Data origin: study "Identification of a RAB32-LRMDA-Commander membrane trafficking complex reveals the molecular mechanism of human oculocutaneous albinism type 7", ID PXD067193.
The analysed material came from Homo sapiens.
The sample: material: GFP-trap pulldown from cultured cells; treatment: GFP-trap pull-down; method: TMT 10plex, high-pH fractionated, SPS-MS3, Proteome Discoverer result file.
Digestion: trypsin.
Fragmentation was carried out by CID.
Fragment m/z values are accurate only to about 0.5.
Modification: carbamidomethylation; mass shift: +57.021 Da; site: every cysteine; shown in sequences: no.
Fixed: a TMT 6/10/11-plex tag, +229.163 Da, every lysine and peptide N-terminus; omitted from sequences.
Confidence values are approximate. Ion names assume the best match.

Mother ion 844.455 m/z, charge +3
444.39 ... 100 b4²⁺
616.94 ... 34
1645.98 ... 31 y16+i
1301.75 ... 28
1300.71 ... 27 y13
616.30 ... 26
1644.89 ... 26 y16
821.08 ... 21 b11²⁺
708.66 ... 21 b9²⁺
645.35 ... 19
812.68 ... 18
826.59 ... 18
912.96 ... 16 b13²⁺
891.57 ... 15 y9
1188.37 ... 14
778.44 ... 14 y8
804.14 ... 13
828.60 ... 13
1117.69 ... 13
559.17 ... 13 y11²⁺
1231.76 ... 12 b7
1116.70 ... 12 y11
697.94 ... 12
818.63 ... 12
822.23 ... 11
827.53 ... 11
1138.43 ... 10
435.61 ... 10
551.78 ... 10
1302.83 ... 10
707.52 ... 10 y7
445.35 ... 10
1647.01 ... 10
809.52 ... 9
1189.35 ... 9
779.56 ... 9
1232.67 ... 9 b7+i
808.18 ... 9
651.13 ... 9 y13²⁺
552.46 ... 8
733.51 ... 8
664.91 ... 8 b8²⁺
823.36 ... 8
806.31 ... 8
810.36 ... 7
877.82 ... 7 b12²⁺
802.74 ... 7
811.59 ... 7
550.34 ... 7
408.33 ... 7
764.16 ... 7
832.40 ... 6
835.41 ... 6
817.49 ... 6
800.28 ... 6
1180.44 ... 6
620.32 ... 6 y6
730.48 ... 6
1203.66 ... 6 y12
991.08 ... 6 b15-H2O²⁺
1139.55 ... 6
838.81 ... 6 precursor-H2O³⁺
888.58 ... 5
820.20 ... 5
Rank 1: KANN[Deamidated]SQEPSPQLASSVASTR
Reliability: 80%
Alternative assignments: KAN[Deamidated]NSQEPSPQLASSVASTR - 15%
These differ only in where the modification sits.
From protein: PDZ and LIM domain protein 5 (PDLIM5, Q96HC4) | Observed mass: 2530.343 Da